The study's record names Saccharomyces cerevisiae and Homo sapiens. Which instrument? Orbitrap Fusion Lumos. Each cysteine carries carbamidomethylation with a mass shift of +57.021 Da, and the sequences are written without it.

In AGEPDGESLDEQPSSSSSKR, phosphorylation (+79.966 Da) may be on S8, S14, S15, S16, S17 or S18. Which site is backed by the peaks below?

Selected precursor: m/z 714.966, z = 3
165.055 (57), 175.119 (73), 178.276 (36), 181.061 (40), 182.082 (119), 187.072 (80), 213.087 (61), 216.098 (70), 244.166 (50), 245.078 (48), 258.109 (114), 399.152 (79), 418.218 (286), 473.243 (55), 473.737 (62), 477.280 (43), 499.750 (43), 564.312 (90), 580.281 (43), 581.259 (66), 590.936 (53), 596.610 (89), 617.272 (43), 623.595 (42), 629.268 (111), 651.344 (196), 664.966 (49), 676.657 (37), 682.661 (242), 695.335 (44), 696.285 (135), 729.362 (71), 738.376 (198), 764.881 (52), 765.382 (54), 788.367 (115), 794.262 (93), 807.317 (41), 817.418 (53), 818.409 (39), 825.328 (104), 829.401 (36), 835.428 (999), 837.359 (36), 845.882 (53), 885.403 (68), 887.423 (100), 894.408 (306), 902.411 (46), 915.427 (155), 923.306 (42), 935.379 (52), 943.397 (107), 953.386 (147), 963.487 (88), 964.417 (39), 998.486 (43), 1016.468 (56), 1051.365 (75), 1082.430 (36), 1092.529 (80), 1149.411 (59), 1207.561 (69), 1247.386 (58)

y8^2 at 418.218, y7 at 738.376 and y8 at 835.428 will fit S8 but will not fit S14. Supporting ion data: y8^2 at 418.218, y7 at 738.376 and y8 at 835.428. Fit: S8, not S15. Agreement with y8^2 at 418.218, y7 at 738.376 and y8 at 835.428 is found for S8 but not for S16. The peptide is AGEPDGES(ph)LDEQPSSSSSKR; the site is S8.

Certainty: high
Explained peaks: 175.12 -> y1; 187.07 -> internal-GE; 213.09 -> internal-PD; 245.08 -> internal-DE; 258.11 -> b3; 399.15 -> internal-GEPD; 418.22 -> y8^2; 473.24 -> y9-H2O^2; 473.74 -> y9-NH3^2; 477.28 -> y4; 564.31 -> y5; 629.27 -> y17^3; 651.34 -> y6; 695.34 -> y13-H3PO4^2; 738.38 -> y7; 788.37 -> y15-H3PO4^2; 817.42 -> y8-H2O; 818.41 -> y8-NH3; 835.43 -> y8; 837.36 -> y15^2; 845.88 -> y16-H3PO4^2; 894.41 -> y17-H3PO4^2; 943.40 -> y17^2; 953.39 -> b10-H3PO4; 963.49 -> y9; 1051.37 -> b10; 1082.43 -> b11-H3PO4; 1092.53 -> y10; 1207.56 -> y11